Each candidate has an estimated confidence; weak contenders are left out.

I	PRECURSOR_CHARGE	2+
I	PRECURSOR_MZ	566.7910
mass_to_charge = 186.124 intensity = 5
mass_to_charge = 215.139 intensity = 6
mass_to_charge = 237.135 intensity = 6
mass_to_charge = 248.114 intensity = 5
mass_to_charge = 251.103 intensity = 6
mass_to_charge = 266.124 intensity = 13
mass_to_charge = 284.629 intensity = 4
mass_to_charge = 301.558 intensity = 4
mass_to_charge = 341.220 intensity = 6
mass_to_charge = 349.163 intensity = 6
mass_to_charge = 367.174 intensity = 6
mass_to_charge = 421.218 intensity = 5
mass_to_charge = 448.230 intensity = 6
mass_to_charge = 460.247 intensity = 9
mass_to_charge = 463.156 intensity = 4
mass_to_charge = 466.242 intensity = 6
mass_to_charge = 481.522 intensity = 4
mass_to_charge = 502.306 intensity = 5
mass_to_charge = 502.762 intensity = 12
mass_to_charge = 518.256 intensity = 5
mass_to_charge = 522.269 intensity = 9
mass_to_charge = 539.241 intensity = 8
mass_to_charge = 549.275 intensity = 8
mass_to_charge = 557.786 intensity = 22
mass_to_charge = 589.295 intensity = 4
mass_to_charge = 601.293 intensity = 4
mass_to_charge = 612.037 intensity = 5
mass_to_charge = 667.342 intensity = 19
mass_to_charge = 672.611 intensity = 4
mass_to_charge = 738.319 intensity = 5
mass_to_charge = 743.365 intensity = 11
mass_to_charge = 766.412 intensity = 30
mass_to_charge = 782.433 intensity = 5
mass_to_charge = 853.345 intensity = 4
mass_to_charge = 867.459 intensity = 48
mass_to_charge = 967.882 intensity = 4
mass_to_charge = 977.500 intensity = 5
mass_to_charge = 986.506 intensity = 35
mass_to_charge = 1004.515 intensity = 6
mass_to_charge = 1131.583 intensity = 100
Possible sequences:
1. AGHTVTVYER (prob. 90%)
Modifications: none
Formula: C49H77N15O16
Error: +0.2 ppm
Explained intensity: 50%
Cleavages seen: 4 of 9
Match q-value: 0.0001
Order taken from the database: A1-G2, T6-R10
Labelled peaks: 248.114: b(3)-H2O | 266.124: b(3) | 349.163: b(4)-H2O | 367.174: b(4) | 448.230: b(5)-H2O | 466.242: b(5) | 502.762: y(8)++ | 522.269: y(9)-H2O++ | 549.275: b(6)-H2O | 557.786: precursor-H2O++ | 667.342: y(5) | 766.412: y(6) | 867.459: y(7) | 986.506: y(8)-H2O | 1004.515: y(8)

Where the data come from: The biological source of the sample is Saccharomyces cerevisiae. Strep-Tactin affinity pull-down eluates reduced (TCEP), alkylated (IAA), S-trap tryptic digestion, OASIS desalting; nano-LC C18 (50 cm) 90 min gradient, data-dependent HCD on Orbitrap Fusion Lumos. Experimental condition: material: affinity pull-down eluate. Proteolytic enzyme: trypsin. Spectrometer: Orbitrap Fusion Lumos. Fragment peaks have been charge-reduced to 1+ wherever their charge could be determined.